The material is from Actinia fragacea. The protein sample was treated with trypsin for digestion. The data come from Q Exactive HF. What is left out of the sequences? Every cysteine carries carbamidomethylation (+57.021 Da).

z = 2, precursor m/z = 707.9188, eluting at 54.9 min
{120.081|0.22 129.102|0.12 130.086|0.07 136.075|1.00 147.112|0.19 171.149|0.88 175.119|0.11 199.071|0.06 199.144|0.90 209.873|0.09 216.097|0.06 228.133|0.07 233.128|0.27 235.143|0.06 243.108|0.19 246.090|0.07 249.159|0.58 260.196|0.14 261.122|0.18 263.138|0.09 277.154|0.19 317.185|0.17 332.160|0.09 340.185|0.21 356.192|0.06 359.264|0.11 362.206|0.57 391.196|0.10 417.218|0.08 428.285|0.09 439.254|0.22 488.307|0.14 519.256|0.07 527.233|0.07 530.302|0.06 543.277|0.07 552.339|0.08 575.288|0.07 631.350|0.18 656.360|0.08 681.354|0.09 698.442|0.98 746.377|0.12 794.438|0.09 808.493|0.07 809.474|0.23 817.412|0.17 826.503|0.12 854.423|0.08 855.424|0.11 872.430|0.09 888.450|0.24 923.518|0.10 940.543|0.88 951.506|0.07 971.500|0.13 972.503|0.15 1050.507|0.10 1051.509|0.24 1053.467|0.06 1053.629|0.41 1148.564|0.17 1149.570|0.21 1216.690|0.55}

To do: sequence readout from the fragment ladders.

A precursor at m/z 707.9188 with charge 2+ means a neutral mass of 1413.823 Da.

In the y series, reading runs from the C-terminus and begins at water plus a proton (19.018):
y1 147.112: +128.094 = K
y2 260.196: +113.084 = L/I
y3 359.264: +99.068 = V
y4 488.307: +129.043 = E
y6 698.442: +210.135 = a mass that would fit L/I + P
y7 826.503: +128.061 = Q
y8 940.543: +114.040 = N
y9 1053.629: +113.086 = L/I
y10 1216.690: +163.061 = Y
What remains between the final y ion and the whole peptide (MH+)? 198.14 = a mass that would fit V + V

b fragments, read from the N-terminus, starting with one proton (1.007):
b2 199.144: +198.137 = a mass that would fit V + V
b3 362.206: +163.062 = Y

The steps fix {198.137}YLNQ{210.135}EVLK, where a mass stands for residues that they leave open. L = Leu or Ile.

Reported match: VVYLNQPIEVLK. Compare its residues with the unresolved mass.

- VV: calculated 198.137, observed 198.137
- PI: calculated 210.137, observed 210.135
Peptide mass: 1413.823 Da (calculated).

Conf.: almost certain, 99%
Interpreted peaks: 129.102 [y1-H2O], 130.086 [y1-NH3], 136.075 [imm Y], 147.112 [y1], 171.149 [a2], 199.144 [b2], 228.133 [int(LN)], 235.143 [int(VY-CO)], 243.108 [int(NQ)], 249.159 [int(YL-CO)], 260.196 [y2], 263.138 [int(VY)], 277.154 [int(YL)], 340.185 [int(PIE)], 356.192 [int(LNQ)], 359.264 [y3], 362.206 [b3], 391.196 [int(YLN)], 439.254 [int(PIEV)], 488.307 [y4], 519.256 [int(YLNQ)], 552.339 [int(PIEVL)], 698.442 [y6], 808.493 [y7-H2O], 809.474 [y7-NH3], 826.503 [y7], 923.518 [y8-NH3], 940.543 [y8], 1053.629 [y9], 1216.690 [y10]